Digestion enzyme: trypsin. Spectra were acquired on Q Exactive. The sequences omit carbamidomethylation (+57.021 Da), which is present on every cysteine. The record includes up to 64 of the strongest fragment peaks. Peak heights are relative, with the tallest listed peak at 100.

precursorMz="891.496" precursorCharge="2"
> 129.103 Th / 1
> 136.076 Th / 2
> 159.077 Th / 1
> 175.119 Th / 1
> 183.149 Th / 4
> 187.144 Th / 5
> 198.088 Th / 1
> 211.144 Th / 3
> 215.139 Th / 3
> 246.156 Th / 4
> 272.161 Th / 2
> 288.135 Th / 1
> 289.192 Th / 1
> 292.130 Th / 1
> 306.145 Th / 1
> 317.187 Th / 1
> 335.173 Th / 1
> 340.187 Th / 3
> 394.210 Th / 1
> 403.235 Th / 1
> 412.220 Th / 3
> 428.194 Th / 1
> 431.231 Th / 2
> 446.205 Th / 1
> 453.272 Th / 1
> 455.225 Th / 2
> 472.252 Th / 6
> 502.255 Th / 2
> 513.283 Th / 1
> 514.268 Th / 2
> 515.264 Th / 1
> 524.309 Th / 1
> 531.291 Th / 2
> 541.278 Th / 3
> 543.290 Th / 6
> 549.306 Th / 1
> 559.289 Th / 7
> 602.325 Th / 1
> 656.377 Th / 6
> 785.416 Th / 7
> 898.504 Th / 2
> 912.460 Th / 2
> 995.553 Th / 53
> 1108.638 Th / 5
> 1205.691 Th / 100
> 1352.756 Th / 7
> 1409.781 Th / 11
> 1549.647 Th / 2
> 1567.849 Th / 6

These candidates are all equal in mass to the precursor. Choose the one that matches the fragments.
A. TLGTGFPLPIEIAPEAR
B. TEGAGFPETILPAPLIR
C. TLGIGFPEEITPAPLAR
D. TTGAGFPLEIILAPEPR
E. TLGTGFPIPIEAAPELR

The answer is A, TLGTGFPLPIEIAPEAR. Matched b and y ions per candidate: 15 for A, 1 for B, 5 for C, 1 for D and 12 for E.

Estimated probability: 99%
Ions assigned: 159.077 = internal-GT; 175.119 = y1; 183.149 = internal-PL-CO; 187.144 = a2; 211.144 = internal-PL; 215.139 = b2; 246.156 = y2; 272.161 = b3; 288.135 = internal-TGF-H2O; 306.145 = internal-TGF; 340.187 = internal-PIE; 412.220 = b5-H2O; 453.272 = internal-LPIE; 455.225 = y4-NH3; 472.252 = y4; 524.309 = internal-PIEIA; 543.290 = y5; 559.289 = b6-H2O; 656.377 = y6; 785.416 = y7; 898.504 = y8; 995.553 = y9; 1108.638 = y10; 1205.691 = y11; 1352.756 = y12; 1409.781 = y13; 1567.849 = y15